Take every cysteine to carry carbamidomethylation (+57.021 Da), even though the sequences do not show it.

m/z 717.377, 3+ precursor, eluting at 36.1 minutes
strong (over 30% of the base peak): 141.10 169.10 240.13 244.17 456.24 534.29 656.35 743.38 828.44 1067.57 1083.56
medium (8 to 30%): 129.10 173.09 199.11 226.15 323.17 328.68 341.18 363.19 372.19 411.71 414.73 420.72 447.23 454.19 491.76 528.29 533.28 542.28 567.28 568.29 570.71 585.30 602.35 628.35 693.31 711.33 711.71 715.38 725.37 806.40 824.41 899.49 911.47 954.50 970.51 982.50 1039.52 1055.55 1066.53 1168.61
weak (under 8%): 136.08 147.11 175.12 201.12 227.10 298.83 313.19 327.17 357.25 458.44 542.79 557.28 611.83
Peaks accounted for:
147.11,y1+ +K
244.17,y2+ +P
357.25,y3+ +I
602.35,y6+ +SGT
828.44,y8+ +PE
414.73,y8++
899.49,y9+ +A
970.51,y10+ +A
1067.57,y11+ +P
534.29,y11++
1168.61,y12+ +T
528.29,b6+
585.30,b7+ +G
656.35,b8+ +A
328.68,b8++
743.38,b9+ +S
372.19,b9++
420.72,b10++ +P
911.47,b11+ +A
456.24,b11++
982.50,b12+ +A
491.76,b12++
1083.56,b13+ +T
542.28,b13++
129.10,y1-H2O+
226.15,y2-H2O+
611.83,y13-NH3++
568.29,b7-NH3+
725.37,b9-H2O+
363.19,b9-H2O++
411.71,b10-H2O++
447.23,b11-H2O++
1066.53,b13-NH3+
533.28,b13-H2O++
628.35,a8+
715.38,a9+
954.50,a12+
711.71,parent-NH3+++
141.10,int. PA-CO
169.10,int. PA
173.09,int. AT
199.11,int. TP
227.10,int. PE
240.13,int. PAA
327.17,int. ASPA
341.18,int. PAAT
Peptide candidates:
1) RAASAAGASPAATPAAPESGTIPK | 99%
Monoisotopic mass: 2149.1127 Da; Share of listed intensity explained: 85%; Bonds covered: 15 of 23; Species: Mus musculus; Observed mass: 2149.109 Da

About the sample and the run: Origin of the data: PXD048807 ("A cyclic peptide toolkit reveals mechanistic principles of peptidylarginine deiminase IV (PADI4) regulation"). Sampled organism(s): Mus musculus. Experimental condition: strain: E14 mouse embryonic stem cells; material: cell lysate; genotype: stable expression of human PADI4; extract: cyclic peptide pull-down. Protease: trypsin. Acquisition: HCD on Q Exactive.